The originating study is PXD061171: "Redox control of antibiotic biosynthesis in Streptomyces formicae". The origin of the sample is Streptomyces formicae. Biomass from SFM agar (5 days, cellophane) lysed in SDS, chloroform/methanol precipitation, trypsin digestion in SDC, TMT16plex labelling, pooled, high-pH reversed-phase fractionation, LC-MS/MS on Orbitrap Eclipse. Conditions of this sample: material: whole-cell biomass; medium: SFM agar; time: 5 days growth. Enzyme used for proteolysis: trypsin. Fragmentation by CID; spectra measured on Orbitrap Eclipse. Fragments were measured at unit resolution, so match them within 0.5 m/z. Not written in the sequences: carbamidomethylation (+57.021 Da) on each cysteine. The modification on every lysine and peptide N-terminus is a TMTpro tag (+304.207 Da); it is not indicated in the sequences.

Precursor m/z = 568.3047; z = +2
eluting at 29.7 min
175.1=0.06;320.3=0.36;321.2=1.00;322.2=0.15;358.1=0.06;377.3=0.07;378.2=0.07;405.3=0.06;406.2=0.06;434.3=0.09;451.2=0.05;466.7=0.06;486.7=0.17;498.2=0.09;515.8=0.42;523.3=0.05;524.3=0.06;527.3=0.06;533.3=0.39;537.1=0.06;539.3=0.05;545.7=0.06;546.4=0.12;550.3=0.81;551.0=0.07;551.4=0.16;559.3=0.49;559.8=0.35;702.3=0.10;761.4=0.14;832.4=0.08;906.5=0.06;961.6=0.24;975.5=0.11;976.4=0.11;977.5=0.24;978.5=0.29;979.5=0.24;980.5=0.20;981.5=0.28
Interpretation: ENGGVAER, very high, 98%
Precursor error: -0.5 ppm
Bonds covered: 4 of 7
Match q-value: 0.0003
Taxon: Streptomyces formicae
Order taken from the database: N2-V5
Matched peaks:
175.1=0.06 y1;320.3=0.36 none;321.2=1.00 none;322.2=0.15 none;358.1=0.06 y3-NH3;377.3=0.07 none;378.2=0.07 none;405.3=0.06 none;406.2=0.06 a1;434.3=0.09 b1;451.2=0.05 none;466.7=0.06 none;486.7=0.17 none;498.2=0.09 none;515.8=0.42 none;523.3=0.05 none;524.3=0.06 none;527.3=0.06 none;533.3=0.39 none;537.1=0.06 none;539.3=0.05 none;545.7=0.06 none;546.4=0.12 none;550.3=0.81 none;551.0=0.07 none;551.4=0.16 none;559.3=0.49 p-H2O++;559.8=0.35 none;702.3=0.10 y7;761.4=0.14 b5;832.4=0.08 b6;906.5=0.06 none;961.6=0.24 b7;975.5=0.11 none;976.4=0.11 none;977.5=0.24 none;978.5=0.29 none;979.5=0.24 none;980.5=0.20 none;981.5=0.28 none